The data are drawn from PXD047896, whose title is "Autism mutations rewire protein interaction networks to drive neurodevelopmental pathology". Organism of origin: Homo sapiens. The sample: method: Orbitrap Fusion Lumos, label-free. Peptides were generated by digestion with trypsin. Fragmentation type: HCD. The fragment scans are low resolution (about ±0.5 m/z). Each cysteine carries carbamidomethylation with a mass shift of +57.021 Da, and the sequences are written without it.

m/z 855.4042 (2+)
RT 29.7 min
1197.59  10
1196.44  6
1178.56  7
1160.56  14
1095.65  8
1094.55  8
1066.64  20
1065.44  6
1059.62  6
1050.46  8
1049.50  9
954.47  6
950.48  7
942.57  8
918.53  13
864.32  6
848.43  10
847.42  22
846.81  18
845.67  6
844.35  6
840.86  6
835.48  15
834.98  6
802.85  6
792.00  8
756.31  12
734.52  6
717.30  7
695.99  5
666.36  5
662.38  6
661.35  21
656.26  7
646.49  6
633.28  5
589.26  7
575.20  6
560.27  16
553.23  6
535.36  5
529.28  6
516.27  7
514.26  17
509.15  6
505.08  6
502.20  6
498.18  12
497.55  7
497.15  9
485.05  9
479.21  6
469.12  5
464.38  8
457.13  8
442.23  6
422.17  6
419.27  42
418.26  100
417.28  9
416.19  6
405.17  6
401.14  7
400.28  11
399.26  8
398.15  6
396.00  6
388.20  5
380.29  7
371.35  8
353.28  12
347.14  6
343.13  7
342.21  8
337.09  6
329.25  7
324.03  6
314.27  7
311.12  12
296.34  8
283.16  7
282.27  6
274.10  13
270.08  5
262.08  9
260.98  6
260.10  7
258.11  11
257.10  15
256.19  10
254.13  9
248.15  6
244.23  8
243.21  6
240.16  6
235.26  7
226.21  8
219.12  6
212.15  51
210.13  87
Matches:
- AGGGRDMFASVGADGSVR	99%
Precursor error: -0.7 ppm
Explained intensity: 28%
Cleavages seen: 9 of 17
Protein match: DDB1- and CUL4-associated factor 7 (DCAF7, P61962)
Labelled peaks: [(274.10, "y2"), (418.26, "y4"), (661.35, "y7"), (847.42, "y9"), (918.53, "y10"), (243.21, "b4"), (399.26, "b5"), (514.26, "b6"), (950.48, "b10"), (1049.50, "b11"), (256.19, "y2-H2O"), (257.10, "y2-NH3"), (400.28, "y4-H2O"), (516.27, "y5-NH3"), (1178.56, "y12-H2O"), (497.15, "b6-NH3"), (1160.56, "b13-NH3"), (662.38, "y7 13C"), (848.43, "y9 13C")]